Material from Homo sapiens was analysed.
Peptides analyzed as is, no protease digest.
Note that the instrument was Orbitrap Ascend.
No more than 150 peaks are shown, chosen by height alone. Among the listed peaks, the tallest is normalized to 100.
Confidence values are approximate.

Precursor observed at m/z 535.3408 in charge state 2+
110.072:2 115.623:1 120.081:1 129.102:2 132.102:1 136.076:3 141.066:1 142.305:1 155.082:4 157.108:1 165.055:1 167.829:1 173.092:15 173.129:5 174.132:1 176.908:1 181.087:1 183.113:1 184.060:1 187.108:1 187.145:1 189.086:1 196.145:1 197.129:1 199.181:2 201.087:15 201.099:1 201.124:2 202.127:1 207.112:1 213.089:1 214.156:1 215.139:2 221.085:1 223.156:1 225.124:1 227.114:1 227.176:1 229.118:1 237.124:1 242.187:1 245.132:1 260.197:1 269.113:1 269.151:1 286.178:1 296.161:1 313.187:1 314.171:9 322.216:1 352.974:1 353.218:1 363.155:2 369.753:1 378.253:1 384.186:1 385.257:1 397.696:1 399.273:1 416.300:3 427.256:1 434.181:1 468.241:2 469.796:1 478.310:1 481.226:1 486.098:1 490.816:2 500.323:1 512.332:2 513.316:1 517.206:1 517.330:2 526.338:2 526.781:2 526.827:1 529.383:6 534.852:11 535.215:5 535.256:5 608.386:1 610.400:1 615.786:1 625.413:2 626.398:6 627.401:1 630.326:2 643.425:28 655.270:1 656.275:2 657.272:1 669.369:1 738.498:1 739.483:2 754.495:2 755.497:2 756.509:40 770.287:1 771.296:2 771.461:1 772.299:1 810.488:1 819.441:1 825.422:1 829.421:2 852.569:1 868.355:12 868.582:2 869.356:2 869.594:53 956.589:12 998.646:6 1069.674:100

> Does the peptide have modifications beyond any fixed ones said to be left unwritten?
None.

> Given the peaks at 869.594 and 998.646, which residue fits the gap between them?
Here the gap is 129.052, a match for glutamate (E) with its residue mass of 129.043.

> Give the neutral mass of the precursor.
1068.667 Da, which is the difference m/z − 1.00728 multiplied by 2.

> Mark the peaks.
y1 +I = 132.102, y2 +K = 260.197, y3 +R = 416.300, y4 +L = 529.383, y5 +N = 643.425, y5²⁺ = 322.216, y6 +L = 756.509, y7 +L = 869.594, y8 +E = 998.646, b2 +AE = 201.087, b3 +L = 314.171, b4 +L = 427.256, b7 +NLR = 810.488, b8²⁺ +K = 469.796, y2-H2O = 242.187, y3-NH3 = 399.273, y5-NH3 = 626.398, y6-NH3 = 739.483, y7-NH3 = 852.569, y8-H2O²⁺ = 490.816, b3-H2O = 296.161, a2 = 173.092, a3 = 286.178, p-H2O²⁺ = 526.338, p-NH3²⁺ = 526.827, p = 1069.674, int. LL-CO = 199.181, int. LL = 227.176, int. NLRK = 512.332, y5-NH3 isotope = 627.401

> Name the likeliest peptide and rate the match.
  AELLNLRKI, firm

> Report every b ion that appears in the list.
b2, b3, b4, b7 and b8.

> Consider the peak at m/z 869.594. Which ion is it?
At m/z 869.594 the ion is y7, which denotes the last 7 residues (LLNLRKI), charge 1+.